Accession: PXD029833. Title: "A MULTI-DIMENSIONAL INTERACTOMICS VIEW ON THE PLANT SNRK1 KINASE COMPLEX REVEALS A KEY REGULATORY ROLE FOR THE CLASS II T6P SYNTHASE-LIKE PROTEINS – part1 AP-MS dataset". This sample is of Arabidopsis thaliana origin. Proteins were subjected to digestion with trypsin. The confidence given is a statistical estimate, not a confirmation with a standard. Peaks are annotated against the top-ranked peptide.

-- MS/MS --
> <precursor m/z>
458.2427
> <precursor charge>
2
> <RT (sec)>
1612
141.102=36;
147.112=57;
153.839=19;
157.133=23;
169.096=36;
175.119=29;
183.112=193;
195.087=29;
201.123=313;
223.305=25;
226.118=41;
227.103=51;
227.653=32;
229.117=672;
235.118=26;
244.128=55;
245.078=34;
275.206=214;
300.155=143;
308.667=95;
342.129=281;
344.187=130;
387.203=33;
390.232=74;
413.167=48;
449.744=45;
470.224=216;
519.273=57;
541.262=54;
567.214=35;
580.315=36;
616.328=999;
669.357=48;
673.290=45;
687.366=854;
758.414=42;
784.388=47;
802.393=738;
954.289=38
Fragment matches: {"141.102": "internal AP-CO", "147.112": "y1", "169.096": "internal AP", "201.123": "a2", "227.103": "internal PE", "229.117": "b2", "244.128": "internal DK", "245.078": "internal ED", "275.206": "y2", "300.155": "b3", "308.667": "y5²⁺", "342.129": "internal PED", "344.187": "y6²⁺", "390.232": "y3", "413.167": "internal DAPE", "470.224": "internal PEDK", "519.273": "y4", "616.328": "y5", "669.357": "y6-H2O", "687.366": "y6", "784.388": "y7-H2O", "802.393": "y7"}
Putative peptide: LDAPEDKK (secure, 99%)
Mods: none | Chemical formula: C39H66N10O15 | Theoretical neutral mass: 914.4709 Da | Error: -0.1 ppm | Intensity explained: 87% | Bonds covered: 7 of 7 | Precursor neutral mass: 914.471 Da | Stretches of unproven order: none